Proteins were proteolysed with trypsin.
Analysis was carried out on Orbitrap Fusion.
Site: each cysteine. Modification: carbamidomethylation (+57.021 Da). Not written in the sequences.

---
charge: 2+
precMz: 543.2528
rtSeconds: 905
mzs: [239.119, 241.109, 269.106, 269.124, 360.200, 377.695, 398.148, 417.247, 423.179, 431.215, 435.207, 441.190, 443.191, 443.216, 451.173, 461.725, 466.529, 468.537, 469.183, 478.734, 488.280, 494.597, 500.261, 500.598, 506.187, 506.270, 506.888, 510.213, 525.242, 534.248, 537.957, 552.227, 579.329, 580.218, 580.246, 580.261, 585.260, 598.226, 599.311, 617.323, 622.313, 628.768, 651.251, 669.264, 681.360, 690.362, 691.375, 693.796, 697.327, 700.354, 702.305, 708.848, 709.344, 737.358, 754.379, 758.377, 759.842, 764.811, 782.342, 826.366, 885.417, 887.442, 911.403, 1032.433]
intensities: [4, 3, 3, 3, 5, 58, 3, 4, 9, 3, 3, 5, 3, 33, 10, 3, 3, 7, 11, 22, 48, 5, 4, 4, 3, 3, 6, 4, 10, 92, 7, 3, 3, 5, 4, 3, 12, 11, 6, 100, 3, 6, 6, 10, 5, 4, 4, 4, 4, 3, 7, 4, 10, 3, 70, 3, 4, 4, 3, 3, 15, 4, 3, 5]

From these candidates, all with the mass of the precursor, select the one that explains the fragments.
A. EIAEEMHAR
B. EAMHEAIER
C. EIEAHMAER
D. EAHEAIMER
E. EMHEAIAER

Select B (EAMHEAIER). b and y ion matches: 3 for A, 13 for B, 5 for C, 6 for D and 6 for E.

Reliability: very strong, 99%
Annotation: 241.11 (int MH-28), 269.11 (int MH), 377.70 (y6^2+), 398.15 (int MHE), 417.25 (y3), 441.19 (a4), 443.22 (y7^2+), 451.17 (b4-18), 469.18 (b4), 478.73 (y8^2+), 488.28 (y4), 534.25 (p-18^2+), 580.22 (b5-18), 598.23 (b5), 599.31 (y5-18), 617.32 (y5), 651.25 (b6-18), 669.26 (b6), 737.36 (y6-17), 754.38 (y6), 782.34 (b7), 885.42 (y7), 911.40 (b8)